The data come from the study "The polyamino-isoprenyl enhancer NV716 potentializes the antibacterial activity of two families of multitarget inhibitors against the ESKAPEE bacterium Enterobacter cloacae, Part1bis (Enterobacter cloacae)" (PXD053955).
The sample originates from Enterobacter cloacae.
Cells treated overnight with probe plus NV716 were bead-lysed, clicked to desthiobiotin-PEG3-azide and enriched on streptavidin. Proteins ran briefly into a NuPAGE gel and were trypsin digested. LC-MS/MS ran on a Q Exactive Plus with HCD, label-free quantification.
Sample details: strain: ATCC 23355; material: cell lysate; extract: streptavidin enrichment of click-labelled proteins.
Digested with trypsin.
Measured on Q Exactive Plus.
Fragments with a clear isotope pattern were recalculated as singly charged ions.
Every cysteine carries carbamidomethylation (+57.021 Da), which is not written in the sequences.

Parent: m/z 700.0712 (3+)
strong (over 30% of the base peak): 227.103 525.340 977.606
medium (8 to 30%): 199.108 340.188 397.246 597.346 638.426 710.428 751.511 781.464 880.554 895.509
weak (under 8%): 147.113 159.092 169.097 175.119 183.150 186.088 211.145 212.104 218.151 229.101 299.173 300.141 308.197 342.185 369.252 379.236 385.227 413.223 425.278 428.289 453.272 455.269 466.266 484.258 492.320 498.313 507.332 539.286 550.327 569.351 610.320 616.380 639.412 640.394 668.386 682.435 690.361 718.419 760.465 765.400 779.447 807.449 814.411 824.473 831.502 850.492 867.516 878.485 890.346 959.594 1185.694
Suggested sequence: APMILALANPEPEILPPLAK, 0.99
Modified residues: none
Precursor error: +0.5 ppm
Matched intensity: 85%
Cleavages seen: 15 of 19
Peaks accounted for: 147.113: y1, 218.151: y2, 428.289: y4, 525.340: y5, 638.426: y6, 751.511: y7, 880.554: y8, 977.606: y9, 169.097: b2, 300.141: b3, 413.223: b4, 597.346: b6, 710.428: b7, 781.464: b8, 895.509: b9, 959.594: y9-18, 1185.694: y11-18, 878.485: b9-17, 385.227: a4, 569.351: a6, 682.435: a7, 867.516: a9, 183.150: int(LP-28), 186.088: int(AN), 199.108: int(PE-28), 211.145: int(LP), 212.104: int(NP), 227.103: int(PE), 229.101: int(PM), 299.173: int(LAN), 308.197: int(LPP), 340.188: int(PEI), 342.185: int(PMI), 369.252: int(LALA), 379.236: int(PPLA), 453.272: int(PEIL), 455.269: int(PMIL), 550.327: int(PEILP)